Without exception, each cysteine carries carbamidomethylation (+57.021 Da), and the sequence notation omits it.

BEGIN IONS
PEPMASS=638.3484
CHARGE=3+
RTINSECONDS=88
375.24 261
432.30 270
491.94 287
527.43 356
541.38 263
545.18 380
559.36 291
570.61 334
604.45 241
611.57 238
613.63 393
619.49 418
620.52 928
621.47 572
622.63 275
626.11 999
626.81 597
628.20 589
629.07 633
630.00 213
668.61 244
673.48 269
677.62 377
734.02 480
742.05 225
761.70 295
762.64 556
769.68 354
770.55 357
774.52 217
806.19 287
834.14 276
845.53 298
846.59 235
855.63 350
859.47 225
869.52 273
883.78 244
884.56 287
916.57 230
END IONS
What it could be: unidentified
Observed mass: 1912.023 Da

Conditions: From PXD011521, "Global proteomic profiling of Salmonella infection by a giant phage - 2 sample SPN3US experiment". Proteins were proteolysed with trypsin. Instrument for these spectra: LTQ Orbitrap Velos. Fragment masses are of low resolution, good to about 0.5 m/z.